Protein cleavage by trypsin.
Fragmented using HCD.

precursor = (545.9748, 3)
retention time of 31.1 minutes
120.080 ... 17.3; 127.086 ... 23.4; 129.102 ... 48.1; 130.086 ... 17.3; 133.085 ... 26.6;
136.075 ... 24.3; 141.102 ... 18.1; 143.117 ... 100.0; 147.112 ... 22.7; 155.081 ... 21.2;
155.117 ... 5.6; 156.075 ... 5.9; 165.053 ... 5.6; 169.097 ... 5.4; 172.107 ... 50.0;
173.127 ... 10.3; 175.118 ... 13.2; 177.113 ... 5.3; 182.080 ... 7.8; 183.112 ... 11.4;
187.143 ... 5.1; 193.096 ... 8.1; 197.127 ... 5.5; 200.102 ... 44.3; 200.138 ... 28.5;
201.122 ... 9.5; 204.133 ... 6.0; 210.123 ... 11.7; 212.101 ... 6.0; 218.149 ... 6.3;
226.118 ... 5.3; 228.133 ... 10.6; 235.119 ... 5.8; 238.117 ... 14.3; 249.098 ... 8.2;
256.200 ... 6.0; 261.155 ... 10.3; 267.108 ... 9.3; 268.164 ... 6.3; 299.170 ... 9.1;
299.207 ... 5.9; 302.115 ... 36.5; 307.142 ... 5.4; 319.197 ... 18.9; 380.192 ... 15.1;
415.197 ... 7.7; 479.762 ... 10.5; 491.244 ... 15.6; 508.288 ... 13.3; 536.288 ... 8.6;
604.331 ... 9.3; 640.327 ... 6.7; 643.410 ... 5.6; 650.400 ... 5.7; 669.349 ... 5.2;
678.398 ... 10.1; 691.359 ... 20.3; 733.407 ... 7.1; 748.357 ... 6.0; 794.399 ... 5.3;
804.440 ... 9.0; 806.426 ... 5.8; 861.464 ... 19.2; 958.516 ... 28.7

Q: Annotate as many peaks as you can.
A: [(143.117, "a1"), (129.102, "y1-18"), (958.516, "y10"), (200.138, "y2-18"), (147.112, "y1"), (691.359, "y7"), (861.464, "y9"), (319.197, "y3"), (141.102, "b2-18^2+"), (130.086, "y1-17"), (491.244, "y5"), (380.192, "internal IEH"), (508.288, "internal KIEH"), (479.762, "y10^2+"), (678.398, "b5"), (201.122, "y2-17"), (604.331, "y6"), (804.440, "y8"), (733.407, "y14^2+"), (268.164, "internal PGL"), (218.149, "y2"), (299.207, "b2"), (650.400, "a5"), (669.349, "y13^2+")]

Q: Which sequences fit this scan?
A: (cam)-IKIEHPGLSIGDTAK
Confidence in the match: 85%
Lower-ranked matches: none of these - 15%

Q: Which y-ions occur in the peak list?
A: y1, y2, y3, y5, y6, y7, y8, y9, y10, y13 and y14.